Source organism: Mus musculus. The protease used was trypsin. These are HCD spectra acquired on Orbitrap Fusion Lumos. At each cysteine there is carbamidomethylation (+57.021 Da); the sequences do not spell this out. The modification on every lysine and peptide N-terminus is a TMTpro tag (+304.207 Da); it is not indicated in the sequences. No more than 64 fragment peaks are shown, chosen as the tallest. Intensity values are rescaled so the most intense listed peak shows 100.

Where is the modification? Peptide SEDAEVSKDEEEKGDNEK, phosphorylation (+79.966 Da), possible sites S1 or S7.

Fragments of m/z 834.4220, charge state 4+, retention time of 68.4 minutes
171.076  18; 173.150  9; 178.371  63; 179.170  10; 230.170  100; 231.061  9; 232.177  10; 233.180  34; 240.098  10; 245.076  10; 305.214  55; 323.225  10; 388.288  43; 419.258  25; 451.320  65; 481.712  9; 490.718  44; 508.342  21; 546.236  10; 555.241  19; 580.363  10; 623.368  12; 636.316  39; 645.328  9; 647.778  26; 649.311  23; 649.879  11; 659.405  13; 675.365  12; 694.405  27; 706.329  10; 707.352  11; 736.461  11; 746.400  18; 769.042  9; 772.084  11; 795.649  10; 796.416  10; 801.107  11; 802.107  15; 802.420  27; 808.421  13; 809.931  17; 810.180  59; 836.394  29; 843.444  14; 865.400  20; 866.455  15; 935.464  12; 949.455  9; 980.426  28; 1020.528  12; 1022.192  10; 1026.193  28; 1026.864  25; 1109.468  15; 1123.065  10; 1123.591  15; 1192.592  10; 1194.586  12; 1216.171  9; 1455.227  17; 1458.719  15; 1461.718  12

b3+ at 636.316, b5+ at 836.394 and b6+ at 935.464 can be matched with the modification on S7, but not with it on S1. Assigned site S7: SEDAEVS(ph)KDEEEKGDNEK.

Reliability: very high
Matched peaks:
- whole tag, 305.214
- y1+, 451.320
- y2+, 580.363
- b3+, 636.316
- y6++, 649.879
- y3+, 694.405
- b4+, 707.352
- precursor-H3PO4++++, 809.931
- precursor-H3PO4++++ isotope, 810.180
- b5+, 836.394
- y9++, 843.444
- y5+, 866.455
- b6+, 935.464